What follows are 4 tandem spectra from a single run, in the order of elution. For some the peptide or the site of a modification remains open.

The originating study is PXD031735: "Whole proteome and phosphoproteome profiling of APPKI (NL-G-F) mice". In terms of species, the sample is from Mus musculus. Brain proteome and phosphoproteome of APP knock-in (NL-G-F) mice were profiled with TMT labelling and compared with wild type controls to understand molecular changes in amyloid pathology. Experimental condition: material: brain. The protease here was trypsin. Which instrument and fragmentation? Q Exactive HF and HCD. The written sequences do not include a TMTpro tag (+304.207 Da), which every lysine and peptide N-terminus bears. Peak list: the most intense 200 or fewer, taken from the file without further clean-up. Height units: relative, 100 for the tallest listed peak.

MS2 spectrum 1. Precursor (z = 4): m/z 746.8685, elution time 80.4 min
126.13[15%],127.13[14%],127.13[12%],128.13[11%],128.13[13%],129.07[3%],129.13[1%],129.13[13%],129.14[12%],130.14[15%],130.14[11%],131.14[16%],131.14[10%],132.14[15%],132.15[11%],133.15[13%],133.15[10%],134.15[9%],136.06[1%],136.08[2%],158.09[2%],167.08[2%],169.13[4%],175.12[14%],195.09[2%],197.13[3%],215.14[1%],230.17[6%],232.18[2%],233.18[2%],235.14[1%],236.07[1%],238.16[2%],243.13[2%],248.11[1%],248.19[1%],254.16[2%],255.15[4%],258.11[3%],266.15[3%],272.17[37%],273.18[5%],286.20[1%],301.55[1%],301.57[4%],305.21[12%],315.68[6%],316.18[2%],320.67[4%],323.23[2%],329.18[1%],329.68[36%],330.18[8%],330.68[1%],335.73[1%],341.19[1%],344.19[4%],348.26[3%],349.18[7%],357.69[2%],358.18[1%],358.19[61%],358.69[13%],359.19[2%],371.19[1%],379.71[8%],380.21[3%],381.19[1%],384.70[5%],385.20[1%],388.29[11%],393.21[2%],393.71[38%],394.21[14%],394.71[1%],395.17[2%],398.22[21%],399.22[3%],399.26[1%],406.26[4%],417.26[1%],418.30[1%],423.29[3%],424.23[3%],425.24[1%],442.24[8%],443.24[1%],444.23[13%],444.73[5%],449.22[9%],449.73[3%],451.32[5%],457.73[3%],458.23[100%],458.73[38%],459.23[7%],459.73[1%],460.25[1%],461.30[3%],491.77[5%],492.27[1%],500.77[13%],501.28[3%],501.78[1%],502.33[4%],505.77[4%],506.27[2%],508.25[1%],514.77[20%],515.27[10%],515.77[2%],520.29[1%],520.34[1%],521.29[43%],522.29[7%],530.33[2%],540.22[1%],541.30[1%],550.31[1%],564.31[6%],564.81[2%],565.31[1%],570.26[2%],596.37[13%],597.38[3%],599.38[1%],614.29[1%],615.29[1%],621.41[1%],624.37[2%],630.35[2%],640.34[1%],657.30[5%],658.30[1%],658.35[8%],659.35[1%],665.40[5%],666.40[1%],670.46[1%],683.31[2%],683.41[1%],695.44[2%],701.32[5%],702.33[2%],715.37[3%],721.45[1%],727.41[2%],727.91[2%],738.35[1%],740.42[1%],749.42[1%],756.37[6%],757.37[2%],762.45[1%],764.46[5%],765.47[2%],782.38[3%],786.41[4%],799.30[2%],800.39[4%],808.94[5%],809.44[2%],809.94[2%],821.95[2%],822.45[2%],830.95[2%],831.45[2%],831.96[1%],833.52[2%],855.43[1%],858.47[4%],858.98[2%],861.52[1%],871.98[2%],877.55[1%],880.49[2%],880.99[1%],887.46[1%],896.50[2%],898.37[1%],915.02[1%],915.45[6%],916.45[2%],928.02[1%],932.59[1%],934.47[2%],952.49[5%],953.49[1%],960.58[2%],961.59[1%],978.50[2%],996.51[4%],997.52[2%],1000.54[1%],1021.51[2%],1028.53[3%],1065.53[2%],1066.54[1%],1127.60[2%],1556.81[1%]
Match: TDHGAEIVYKS[+79.9663]PVVSGDTS[+79.9663]PR via the M+1 peak
ID confidence: 90%
Other possibilities: none close
Modified residues: phosphorylation on S11 and phosphorylation on S19
Calculated mass: 2982.4386 Da
From protein: Microtubule-associated protein tau (Mapt, P10637)
Position in protein: 678-698
Fragment annotation: 175.12 [y1 +R]; 272.17 [y2 +P]; 540.22 [y4 +TS[+79.9663]]; 799.30 [y7 +SGD]; 898.37 [y8 +V]; 406.26 [b1 +T]; 521.29 [b2 +D]; 658.35 [b3 +H]; 329.68 [b3++]; 715.37 [b4 +G]; 358.19 [b4++]; 786.41 [b5 +A]; 393.71 [b5++]; 915.45 [b6 +E]; 458.23 [b6++]; 1028.53 [b7 +I]; 514.77 [b7++]; 1127.60 [b8 +V]; 564.31 [b8++]; 158.09 [y1-NH3]; 254.16 [y2-H2O]; 255.15 [y2-NH3]; 341.19 [y3-H3PO4]; 442.24 [y4-H3PO4]; 614.29 [y6-H3PO4]; 701.32 [y7-H3PO4]; 800.39 [y8-H3PO4]; 996.51 [y10-H3PO4]; 640.34 [b3-H2O]; 320.67 [b3-H2O++]; 349.18 [b4-H2O++]; 384.70 [b5-H2O++]; 449.22 [b6-H2O++]; 505.77 [b7-H2O++]; 896.50 [b11-H3PO4++]; 630.35 [a3]; 887.46 [a6]; 1000.54 [a7]; 129.07 [int GA]; 169.13 [int PV-CO]; 195.09 [int HG]; 197.13 [int PV]; 215.14 [int EI-CO]; 243.13 [int EI]; 258.11 [int GAE]; 371.19 [int GAEI]; 395.17 [int HGAE]; 596.37 [int YK]; 695.44 [int VYK]; 136.08 [immonium Y]; 305.21 [tag ion]; 126.13 [reporter]; 127.13 [reporter]; 127.13 [reporter]; 128.13 [reporter]; 128.13 [reporter]; 129.13 [reporter]; 129.13 [reporter]; 129.14 [reporter]; 130.14 [reporter]; 130.14 [reporter]; 131.14 [reporter]; 131.14 [reporter]; 132.14 [reporter]; 132.15 [reporter]; 133.15 [reporter]; 133.15 [reporter]; 134.15 [reporter]; 273.18 [y2 iso1]; 330.18 [b3++ iso1]; 330.68 [b3++ iso2]; 358.69 [b4++ iso1]; 359.19 [b4++ iso2]; 385.20 [b5-H2O++ iso1]; 394.21 [b5++ iso1]; 394.71 [b5++ iso2]; 443.24 [y4-H3PO4 iso1]; 449.73 [b6-H2O++ iso1]; 458.73 [b6++ iso1]; 459.23 [b6++ iso2]; 459.73 [b6++ iso3]; 506.27 [b7-H2O++ iso1]; 515.27 [b7++ iso1]; 515.77 [b7++ iso2]; 522.29 [b2 iso1]; 564.81 [b8++ iso1]; 565.31 [b8++ iso2]; 597.38 [int YK iso1]; 615.29 [y6-H3PO4 iso1]; 659.35 [b3 iso1]; 702.33 [y7-H3PO4 iso1]; 916.45 [b6 iso1]; 997.52 [y10-H3PO4 iso1]

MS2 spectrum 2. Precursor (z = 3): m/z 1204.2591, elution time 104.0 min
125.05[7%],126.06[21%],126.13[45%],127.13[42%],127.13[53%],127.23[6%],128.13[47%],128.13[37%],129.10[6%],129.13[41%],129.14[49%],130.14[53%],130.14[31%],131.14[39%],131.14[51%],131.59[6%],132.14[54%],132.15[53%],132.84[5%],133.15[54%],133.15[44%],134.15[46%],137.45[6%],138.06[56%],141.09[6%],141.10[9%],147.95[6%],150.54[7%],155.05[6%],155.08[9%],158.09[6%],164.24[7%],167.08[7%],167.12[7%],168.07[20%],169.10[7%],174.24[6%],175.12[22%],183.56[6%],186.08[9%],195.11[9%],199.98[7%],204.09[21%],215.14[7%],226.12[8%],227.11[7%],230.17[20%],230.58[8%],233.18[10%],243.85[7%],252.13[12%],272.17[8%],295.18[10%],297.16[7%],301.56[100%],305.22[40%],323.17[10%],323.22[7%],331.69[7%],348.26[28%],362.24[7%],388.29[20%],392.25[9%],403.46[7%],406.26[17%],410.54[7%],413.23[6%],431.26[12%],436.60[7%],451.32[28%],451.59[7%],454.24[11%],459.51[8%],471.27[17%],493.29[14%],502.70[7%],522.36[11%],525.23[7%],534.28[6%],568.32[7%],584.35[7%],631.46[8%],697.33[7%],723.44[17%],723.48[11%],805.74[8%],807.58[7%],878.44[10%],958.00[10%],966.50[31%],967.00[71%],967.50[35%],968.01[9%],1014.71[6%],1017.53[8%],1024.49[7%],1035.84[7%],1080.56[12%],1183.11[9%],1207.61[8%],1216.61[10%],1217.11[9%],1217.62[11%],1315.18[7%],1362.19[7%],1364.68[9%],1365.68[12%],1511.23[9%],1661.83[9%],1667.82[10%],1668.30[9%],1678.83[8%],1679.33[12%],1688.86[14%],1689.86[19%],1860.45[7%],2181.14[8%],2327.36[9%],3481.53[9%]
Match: TSLGSGFGS[+79.9663]PSVTDSRPLNPSAYSSSTLPAQR via the M+2 peak
ID confidence: 50%
Other possibilities: TSLGS[+79.9663]GFGSPSVTDSRPLNPSAYSSSTLPAQR via the M+2 peak (35%)
Fragment annotation (first sequence): 175.12 [y1 +R]; 471.27 [y4 +PAQ]; 584.35 [y5 +L]; 1364.68 [y13]; 1688.86 [y16 +PLN]; 966.50 [y18++ +SR]; 406.26 [b1 +T]; 493.29 [b2 +S]; 158.09 [y1-NH3]; 454.24 [y4-NH3]; 958.00 [y18-NH3++]; 1207.61 [y23-NH3++]; 1080.56 [b9-H3PO4]; 305.22 [tag ion]; 126.13 [reporter]; 127.13 [reporter]; 127.13 [reporter]; 128.13 [reporter]; 128.13 [reporter]; 129.13 [reporter]; 129.14 [reporter]; 130.14 [reporter]; 130.14 [reporter]; 131.14 [reporter]; 131.14 [reporter]; 132.14 [reporter]; 132.15 [reporter]; 133.15 [reporter]; 133.15 [reporter]; 134.15 [reporter]; 967.00 [y18++ iso1]; 967.50 [y18++ iso2]; 968.01 [y18++ iso3]; 1365.68 [y13 iso1]; 1689.86 [y16 iso1]

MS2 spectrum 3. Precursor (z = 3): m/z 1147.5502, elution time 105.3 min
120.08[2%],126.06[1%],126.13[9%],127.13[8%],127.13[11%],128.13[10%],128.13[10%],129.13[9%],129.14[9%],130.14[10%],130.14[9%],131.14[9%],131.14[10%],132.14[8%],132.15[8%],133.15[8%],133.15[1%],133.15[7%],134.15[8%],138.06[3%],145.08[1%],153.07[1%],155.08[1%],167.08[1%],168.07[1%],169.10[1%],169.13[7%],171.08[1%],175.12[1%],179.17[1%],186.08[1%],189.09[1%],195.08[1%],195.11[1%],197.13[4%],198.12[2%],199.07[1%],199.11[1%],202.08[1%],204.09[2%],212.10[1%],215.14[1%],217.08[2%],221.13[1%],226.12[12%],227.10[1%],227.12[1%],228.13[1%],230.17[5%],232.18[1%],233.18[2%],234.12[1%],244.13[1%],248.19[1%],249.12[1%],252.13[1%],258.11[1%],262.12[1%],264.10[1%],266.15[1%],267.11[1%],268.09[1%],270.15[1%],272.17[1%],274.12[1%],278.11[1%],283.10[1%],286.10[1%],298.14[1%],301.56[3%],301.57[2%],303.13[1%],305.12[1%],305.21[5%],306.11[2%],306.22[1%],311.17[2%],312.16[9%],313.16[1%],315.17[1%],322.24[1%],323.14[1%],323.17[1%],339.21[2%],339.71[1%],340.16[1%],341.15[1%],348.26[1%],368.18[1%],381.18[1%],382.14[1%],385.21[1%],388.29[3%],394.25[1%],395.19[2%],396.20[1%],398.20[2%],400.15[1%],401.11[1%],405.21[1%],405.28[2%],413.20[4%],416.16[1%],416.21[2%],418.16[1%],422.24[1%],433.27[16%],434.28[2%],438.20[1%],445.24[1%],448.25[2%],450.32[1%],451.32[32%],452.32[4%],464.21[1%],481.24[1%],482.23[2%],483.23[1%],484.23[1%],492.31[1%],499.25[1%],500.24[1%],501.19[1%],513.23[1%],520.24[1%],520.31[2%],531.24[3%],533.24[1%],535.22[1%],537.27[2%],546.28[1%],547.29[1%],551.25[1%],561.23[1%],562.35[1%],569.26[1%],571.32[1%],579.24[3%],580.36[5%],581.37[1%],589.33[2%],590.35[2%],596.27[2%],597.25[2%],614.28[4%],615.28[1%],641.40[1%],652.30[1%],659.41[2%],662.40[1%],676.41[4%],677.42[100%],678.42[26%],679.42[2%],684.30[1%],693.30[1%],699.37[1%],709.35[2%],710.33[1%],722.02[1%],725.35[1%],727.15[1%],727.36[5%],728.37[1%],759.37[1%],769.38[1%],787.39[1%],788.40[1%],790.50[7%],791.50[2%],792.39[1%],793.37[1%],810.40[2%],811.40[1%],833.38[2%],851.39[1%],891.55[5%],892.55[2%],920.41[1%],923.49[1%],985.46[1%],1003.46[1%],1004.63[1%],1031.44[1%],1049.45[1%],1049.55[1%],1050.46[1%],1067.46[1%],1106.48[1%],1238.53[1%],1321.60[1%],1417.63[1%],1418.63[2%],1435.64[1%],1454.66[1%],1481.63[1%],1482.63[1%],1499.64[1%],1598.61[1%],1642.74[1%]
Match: QSSM[+15.9949]DSEGNFNPQPVDTS[+79.9663]NITIPEK via the M+1 peak
ID confidence: 30%
Other possibilities: QSSM[+15.9949]DSEGNFNPQPVDT[+79.9663]SNITIPEK via the M+1 peak (25%); QSS[+79.9663]M[+15.9949]DSEGNFNPQPVDTSNITIPEK via the M+1 peak (15%); QSSM[+15.9949]DS[+79.9663]EGNFNPQPVDTSNITIPEK via the M+1 peak (10%)
From protein: Ryanodine receptor 2 (Ryr2, E9Q401)
Position in protein: 2691-2715
Fragment annotation (first sequence): 451.32 [y1 +K]; 580.36 [y2 +E]; 677.42 [y3 +P]; 339.21 [y3++]; 790.50 [y4 +I]; 891.55 [y5 +T]; 1004.63 [y6 +I]; 433.27 [b1 +Q]; 520.31 [b2 +S]; 562.35 [y2-H2O]; 659.41 [y3-H2O]; 589.33 [b3-H2O]; 851.39 [b5-H2O]; 1067.46 [b7-H2O]; 1238.53 [b9-H2O]; 1499.64 [b11-H2O]; 405.28 [a1]; 492.31 [a2]; 169.13 [int PV-CO]; 189.09 [int SE-CO]; 197.13 [int PV]; 198.12 [int PQ-CO]; 199.07 [int SE-H2O]; 199.11 [int PE-CO]; 212.10 [int NP]; 215.14 [int IT]; 217.08 [int SE]; 226.12 [int PQ]; 227.10 [int PE]; 228.13 [int NI]; 234.12 [int NF-CO]; 262.12 [int NF]; 312.16 [int PVD]; 323.17 [int PQP]; 340.16 [int NPQ]; 413.20 [int PVDT]; 422.24 [int PQPV]; 537.27 [int PQPVD]; 120.08 [immonium F]; 305.21 [tag ion]; 126.13 [reporter]; 127.13 [reporter]; 127.13 [reporter]; 128.13 [reporter]; 128.13 [reporter]; 129.13 [reporter]; 129.14 [reporter]; 130.14 [reporter]; 130.14 [reporter]; 131.14 [reporter]; 131.14 [reporter]; 132.14 [reporter]; 132.15 [reporter]; 133.15 [reporter]; 133.15 [reporter]; 133.15 [reporter]; 134.15 [reporter]; 227.12 [int PQ iso1]; 306.22 [tag ion iso1]; 313.16 [int PVD iso1]; 339.71 [y3++ iso1]; 434.28 [b1 iso1]; 452.32 [y1 iso1]; 581.37 [y2 iso1]; 678.42 [y3 iso1]; 679.42 [y3 iso2]; 791.50 [y4 iso1]; 892.55 [y5 iso1]

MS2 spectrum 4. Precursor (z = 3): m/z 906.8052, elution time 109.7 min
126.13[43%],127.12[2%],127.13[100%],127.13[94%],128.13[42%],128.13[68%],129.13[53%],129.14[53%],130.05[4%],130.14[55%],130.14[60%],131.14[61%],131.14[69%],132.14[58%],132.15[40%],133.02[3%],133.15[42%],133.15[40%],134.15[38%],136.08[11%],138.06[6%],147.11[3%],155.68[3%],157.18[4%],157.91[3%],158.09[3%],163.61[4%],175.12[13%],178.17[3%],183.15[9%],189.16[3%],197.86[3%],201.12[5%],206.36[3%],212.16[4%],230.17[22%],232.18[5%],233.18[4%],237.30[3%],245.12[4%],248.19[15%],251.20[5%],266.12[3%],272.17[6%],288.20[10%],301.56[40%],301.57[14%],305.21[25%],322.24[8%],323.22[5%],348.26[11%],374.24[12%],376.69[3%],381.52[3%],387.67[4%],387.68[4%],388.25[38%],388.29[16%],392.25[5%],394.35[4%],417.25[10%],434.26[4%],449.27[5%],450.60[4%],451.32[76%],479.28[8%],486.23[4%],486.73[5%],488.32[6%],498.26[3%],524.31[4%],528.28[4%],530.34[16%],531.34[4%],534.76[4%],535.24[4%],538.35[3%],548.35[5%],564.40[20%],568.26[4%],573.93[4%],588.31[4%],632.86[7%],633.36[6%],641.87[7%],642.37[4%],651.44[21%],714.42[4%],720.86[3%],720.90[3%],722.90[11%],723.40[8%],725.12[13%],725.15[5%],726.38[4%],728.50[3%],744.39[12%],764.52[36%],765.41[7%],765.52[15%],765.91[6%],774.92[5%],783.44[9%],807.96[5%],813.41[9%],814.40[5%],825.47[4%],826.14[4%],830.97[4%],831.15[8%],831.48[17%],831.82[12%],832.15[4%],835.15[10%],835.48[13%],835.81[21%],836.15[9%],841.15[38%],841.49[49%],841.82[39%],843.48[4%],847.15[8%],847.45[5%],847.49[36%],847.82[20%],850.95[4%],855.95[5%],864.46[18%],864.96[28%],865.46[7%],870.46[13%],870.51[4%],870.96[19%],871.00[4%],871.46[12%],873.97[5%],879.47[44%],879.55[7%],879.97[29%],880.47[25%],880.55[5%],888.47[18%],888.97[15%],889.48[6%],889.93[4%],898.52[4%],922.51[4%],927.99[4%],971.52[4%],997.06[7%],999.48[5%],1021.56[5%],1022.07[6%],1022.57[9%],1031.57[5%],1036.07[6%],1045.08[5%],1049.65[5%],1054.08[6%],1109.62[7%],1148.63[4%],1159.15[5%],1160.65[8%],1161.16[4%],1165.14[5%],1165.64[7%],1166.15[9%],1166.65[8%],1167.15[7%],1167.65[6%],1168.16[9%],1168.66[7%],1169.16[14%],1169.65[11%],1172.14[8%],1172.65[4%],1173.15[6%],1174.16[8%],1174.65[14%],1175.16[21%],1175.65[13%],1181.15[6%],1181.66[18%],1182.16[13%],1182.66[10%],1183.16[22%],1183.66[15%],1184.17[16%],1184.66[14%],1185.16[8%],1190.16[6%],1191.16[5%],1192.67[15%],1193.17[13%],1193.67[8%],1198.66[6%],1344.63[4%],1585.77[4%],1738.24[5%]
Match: SRPSS[+79.9663]RPSS[+79.9663]VYGLDLSIK via the M+1 peak
ID confidence: 20%
Other possibilities: SRPS[+79.9663]SRPSS[+79.9663]VYGLDLSIK via the M+1 peak (20%); SRPSS[+79.9663]RPS[+79.9663]SVYGLDLSIK via the M+1 peak (15%); SRPS[+79.9663]SRPS[+79.9663]SVYGLDLSIK via the M+1 peak (15%)
Fragment annotation (first sequence): 451.32 [y1 +K]; 564.40 [y2 +I]; 651.44 [y3 +S]; 764.52 [y4 +L]; 879.55 [y5 +D]; 1049.65 [y7 +GL]; 392.25 [b1 +S]; 548.35 [b2 +R]; 530.34 [b2-H2O]; 714.42 [b4-H2O]; 479.28 [b6-H3PO4++]; 136.08 [immonium Y]; 305.21 [tag ion]; 126.13 [reporter]; 127.12 [reporter]; 127.13 [reporter]; 127.13 [reporter]; 128.13 [reporter]; 128.13 [reporter]; 129.13 [reporter]; 129.14 [reporter]; 130.14 [reporter]; 130.14 [reporter]; 131.14 [reporter]; 131.14 [reporter]; 132.14 [reporter]; 132.15 [reporter]; 133.15 [reporter]; 133.15 [reporter]; 134.15 [reporter]; 531.34 [b2-H2O iso1]; 765.52 [y4 iso1]; 880.55 [y5 iso1]